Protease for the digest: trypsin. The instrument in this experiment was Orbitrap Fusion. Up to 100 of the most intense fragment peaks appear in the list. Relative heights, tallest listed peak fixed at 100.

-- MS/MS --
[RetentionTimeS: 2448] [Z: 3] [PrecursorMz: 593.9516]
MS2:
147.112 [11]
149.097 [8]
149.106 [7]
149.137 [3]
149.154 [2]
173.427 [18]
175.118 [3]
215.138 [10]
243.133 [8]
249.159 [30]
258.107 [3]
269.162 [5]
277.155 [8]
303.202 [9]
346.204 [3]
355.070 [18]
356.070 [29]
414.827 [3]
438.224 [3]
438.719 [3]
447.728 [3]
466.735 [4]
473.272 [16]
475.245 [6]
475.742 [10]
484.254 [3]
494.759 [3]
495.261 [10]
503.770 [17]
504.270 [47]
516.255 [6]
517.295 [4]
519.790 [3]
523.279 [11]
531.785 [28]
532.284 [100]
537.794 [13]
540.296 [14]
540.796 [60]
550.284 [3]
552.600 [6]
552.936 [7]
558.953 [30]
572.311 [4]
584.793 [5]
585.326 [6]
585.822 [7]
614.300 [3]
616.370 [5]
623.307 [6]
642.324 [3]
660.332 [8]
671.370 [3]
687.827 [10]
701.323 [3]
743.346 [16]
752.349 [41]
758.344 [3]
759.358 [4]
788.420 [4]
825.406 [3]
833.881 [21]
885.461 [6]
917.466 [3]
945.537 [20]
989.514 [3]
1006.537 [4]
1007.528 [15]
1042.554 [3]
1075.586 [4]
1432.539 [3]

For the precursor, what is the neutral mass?
Using (m/z − 1.00728) × 3, the mass is 1778.833 Da.

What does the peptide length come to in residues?
15 residues.

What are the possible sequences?
LYEEEQAEKGEQAQK (confident, 99%)

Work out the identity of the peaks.
752.349 (y(13)++), 249.159 (a(2)), 833.881 (y(14)++), 743.346 (y(13)-H2O++), 147.112 (y(1)), 687.827 (y(12)++), 277.155 (b(2)), 660.332 (y(6)), 623.307 (y(11)++), 788.420 (y(7)), 917.466 (y(8)), 346.204 (y(3)), 494.759 (y(9)++), 642.324 (y(6)-H2O), 614.300 (y(11)-H2O++)

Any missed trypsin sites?
1, on the C-terminal side of K9.

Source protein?
DegV family protein (WMQ36_29370, A0ABV1DH40, Enterocloster hominis), residues 103 to 117.